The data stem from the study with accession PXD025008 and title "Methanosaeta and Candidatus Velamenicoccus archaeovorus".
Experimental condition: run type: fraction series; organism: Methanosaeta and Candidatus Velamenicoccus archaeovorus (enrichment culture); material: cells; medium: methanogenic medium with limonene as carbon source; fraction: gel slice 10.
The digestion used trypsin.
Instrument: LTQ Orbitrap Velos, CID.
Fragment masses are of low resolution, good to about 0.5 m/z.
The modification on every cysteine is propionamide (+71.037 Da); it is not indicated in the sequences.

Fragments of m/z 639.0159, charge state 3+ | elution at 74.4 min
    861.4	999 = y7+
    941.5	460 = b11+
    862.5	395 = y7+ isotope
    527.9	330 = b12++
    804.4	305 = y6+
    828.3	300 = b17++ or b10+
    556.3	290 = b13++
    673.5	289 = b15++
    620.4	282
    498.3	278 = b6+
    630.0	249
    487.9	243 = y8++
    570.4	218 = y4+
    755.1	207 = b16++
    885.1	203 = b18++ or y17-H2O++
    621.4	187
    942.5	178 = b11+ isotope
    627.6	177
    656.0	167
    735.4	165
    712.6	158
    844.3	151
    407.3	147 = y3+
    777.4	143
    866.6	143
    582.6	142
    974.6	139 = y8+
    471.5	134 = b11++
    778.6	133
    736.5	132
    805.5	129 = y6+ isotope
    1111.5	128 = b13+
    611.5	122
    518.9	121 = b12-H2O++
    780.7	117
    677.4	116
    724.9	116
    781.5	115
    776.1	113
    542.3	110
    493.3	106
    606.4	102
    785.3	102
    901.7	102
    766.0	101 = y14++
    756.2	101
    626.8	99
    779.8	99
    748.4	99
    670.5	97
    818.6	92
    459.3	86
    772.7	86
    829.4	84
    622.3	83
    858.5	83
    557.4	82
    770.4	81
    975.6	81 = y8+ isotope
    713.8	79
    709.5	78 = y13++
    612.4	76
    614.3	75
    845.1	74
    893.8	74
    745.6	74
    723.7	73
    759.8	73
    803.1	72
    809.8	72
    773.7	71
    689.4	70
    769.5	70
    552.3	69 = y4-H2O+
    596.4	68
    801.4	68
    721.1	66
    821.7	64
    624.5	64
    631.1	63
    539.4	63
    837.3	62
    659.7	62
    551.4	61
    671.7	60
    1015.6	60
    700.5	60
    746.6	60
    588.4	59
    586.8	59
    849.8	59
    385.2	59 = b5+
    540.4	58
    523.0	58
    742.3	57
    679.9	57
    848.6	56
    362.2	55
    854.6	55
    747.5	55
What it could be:
- AGQGAITTAGILGYAYFLK	0.99
Mods: none
Calculated monoisotopic mass: 1914.0251 Da
Mass error: +0.4 ppm
Explained intensity: 45%
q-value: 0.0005
Order not shown by the fragments: A1-A5, T7-I11, Y14-A15, F17-K19